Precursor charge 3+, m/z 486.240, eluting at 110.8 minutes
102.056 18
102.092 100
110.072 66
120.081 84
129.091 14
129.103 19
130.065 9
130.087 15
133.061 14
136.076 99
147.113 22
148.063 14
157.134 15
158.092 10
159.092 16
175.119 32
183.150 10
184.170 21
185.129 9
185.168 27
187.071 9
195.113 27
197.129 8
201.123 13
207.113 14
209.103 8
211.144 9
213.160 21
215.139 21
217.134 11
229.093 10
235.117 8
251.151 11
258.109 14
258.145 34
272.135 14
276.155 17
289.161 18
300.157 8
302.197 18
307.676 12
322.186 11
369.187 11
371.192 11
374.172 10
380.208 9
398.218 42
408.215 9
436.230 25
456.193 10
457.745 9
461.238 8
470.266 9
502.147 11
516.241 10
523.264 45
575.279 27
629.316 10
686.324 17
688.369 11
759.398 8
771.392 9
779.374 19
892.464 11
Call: FIHPFEYSFNR - near certain, 99%
Formula: C71H93N17O17; Intensity explained: 39%; Backbone bonds with an ion: 6 of 10; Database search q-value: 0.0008; Protein: Uncharacterized protein B0310.1 (B0310.1, Q10937); Protein's organism: Caenorhabditis elegans; Observed mass: 1455.698 Da; Order not shown by the fragments: F1-H3, P4-E6
Interpreted peaks: 136.076 is imm(Y), 120.081 is imm(F), 110.072 is imm(H), 523.264 is y4, 398.218 is b3, 175.119 is y1, 436.230 is y3, 289.161 is y2, 102.056 is imm(E), 686.324 is y5, 272.135 is y2-NH3, 374.172 is PFE internal, 158.092 is y1-NH3, 380.208 is b3-H2O

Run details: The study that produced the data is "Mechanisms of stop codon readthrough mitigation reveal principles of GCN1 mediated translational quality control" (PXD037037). The study covers Caenorhabditis elegans and Homo sapiens. Peptides were generated by digestion with trypsin. Data were collected with HCD fragmentation on Q Exactive HF.